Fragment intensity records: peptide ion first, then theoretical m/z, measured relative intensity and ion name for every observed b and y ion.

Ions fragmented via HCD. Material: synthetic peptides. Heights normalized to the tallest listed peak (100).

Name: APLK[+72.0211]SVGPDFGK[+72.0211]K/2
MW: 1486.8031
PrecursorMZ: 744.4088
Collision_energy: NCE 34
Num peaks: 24
147.113 13 y1
169.097 39 b2
282.181 13 b3
347.229 15 y2
404.250 23 y3
482.297 30 b4
551.319 49 y4
569.329 10 b5
603.822 4 y10^2
660.364 2 y11^2
666.346 4 y5
668.398 4 b6
708.890 17 y12^2
725.419 4 b7
763.398 30 y6
820.420 93 y7
919.488 41 y8
937.499 5 b9
1006.520 100 y9
1084.567 1 b10
1141.589 2 b11
1206.636 46 y10
1319.721 25 y11
1341.705 1 b12

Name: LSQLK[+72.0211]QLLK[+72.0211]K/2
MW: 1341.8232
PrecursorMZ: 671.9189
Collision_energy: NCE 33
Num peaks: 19
147.113 53 y1
201.123 20 b2
329.182 58 b3
347.229 100 y2
442.266 47 b4
451.289 7 y6^2
460.313 49 y3
507.832 6 y7^2
571.861 4 y8^2
573.397 45 y4
642.382 11 b5
701.456 58 y5
770.441 9 b6
883.525 12 b7
901.572 100 y6
996.609 8 b8
1014.656 76 y7
1142.714 16 y8
1229.746 22 y9

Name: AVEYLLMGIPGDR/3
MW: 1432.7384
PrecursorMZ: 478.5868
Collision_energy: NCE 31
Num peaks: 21
171.113 12 b2
175.119 18 y1
222.614 23 y4^2
279.156 1 y5^2
290.146 3 y2
300.155 3 b3
347.167 8 y3
373.187 1 y7^2
444.220 100 y4
463.219 4 b4
486.271 2 y9^2
557.304 5 y5
576.303 8 b5
614.326 25 y6
689.387 5 b6
745.366 5 y7
820.427 1 b7
858.450 2 y8
877.449 2 b8
971.534 2 y9
990.533 4 b9

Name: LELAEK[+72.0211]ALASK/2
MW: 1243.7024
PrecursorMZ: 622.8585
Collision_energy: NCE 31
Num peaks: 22
147.113 19 y1
234.145 12 y2
243.134 100 b2
305.182 16 y3
345.213 1 y6^2
356.218 21 b3
409.735 4 y7^2
418.266 10 y4
427.255 7 b4
445.253 3 y8^2
489.303 17 y5
501.795 4 y9^2
556.298 1 b5
566.316 1 y10^2
689.419 18 y6
818.462 55 y7
827.451 2 b7
889.499 44 y8
940.535 1 b8
1002.583 55 y9
1098.604 1 b10
1131.626 9 y10

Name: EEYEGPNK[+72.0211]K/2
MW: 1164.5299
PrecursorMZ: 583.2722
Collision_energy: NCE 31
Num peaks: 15
147.113 12 y1
259.092 33 b2
279.666 5 y4^2
308.177 3 y5^2
347.229 20 y2
372.698 1 y6^2
422.156 4 b3
454.230 3 y7^2
461.272 7 y3
551.198 1 b4
558.325 27 y4
615.346 100 y5
744.389 31 y6
907.452 31 y7
1036.495 1 y8

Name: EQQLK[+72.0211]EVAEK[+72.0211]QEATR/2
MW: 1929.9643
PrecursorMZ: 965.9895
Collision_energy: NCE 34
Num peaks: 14
175.119 52 y1
258.108 30 b2
276.167 12 y2
347.204 17 y3
386.167 33 b3
476.246 16 y4
604.305 18 y5
804.421 37 y6
933.464 40 y7
1004.501 95 y8
1103.569 73 y9
1232.612 100 y10
1432.728 74 y11
1545.812 18 y12

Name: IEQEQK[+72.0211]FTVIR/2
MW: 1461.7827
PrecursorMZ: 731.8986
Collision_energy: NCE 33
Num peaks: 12
175.119 55 y1
243.134 45 b2
288.203 29 y2
371.193 20 b3
387.271 28 y3
488.319 58 y4
635.388 100 y5
835.504 79 y6
963.562 79 y7
1092.605 97 y8
1220.663 81 y9
1349.706 15 y10

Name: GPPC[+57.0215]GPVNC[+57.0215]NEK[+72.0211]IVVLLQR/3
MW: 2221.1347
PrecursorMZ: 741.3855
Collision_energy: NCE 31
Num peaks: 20
155.081 14 b2
175.119 33 y1
252.134 2 b3
303.178 19 y2
416.262 26 y3
469.186 7 b5
529.346 39 y4
628.414 62 y5
642.388 1 y10^2
727.482 100 y6
748.337 4 b13^2
779.350 1 b8
779.424 5 y12^2
840.567 41 y7
847.405 6 b15^2
905.996 6 y15^2
1034.537 1 y17^2
1040.683 16 y8
1053.424 8 b10
1169.725 2 y9

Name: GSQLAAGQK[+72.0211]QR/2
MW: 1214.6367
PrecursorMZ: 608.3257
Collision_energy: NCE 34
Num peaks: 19
145.061 3 b2
175.119 11 y1
273.119 22 b3
303.178 5 y2
344.690 1 y5^2
380.209 2 y6^2
386.203 11 b4
415.728 1 y7^2
457.241 7 b5
472.270 1 y8^2
503.294 9 y3
528.278 3 b6
585.299 1 b7
631.352 7 y4
688.374 62 y5
759.411 84 y6
830.448 100 y7
943.532 36 y8
1071.591 1 y9

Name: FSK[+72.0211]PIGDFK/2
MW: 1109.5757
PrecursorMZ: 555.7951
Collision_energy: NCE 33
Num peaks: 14
147.113 34 y1
235.108 7 b2
290.160 43 y5^2
294.181 29 y2
338.687 2 y6^2
435.224 9 b3
438.745 6 y7^2
466.230 18 y4
482.261 14 y8^2
532.277 3 b4
579.314 6 y5
676.366 100 y6
876.483 15 y7
963.515 12 y8

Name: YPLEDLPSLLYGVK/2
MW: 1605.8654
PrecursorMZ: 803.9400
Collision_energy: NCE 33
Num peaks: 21
147.113 36 y1
246.181 5 y2
261.123 33 b2
303.203 18 y3
374.207 8 b3
466.266 31 y4
503.250 9 b4
579.350 12 y5
618.277 13 b5
692.434 3 y6
722.408 15 y13^2
731.361 7 b6
779.466 5 y7
876.519 100 y8
989.603 26 y9
1028.530 7 b9
1104.630 32 y10
1141.614 5 b10
1233.672 46 y11
1346.757 40 y12
1443.809 4 y13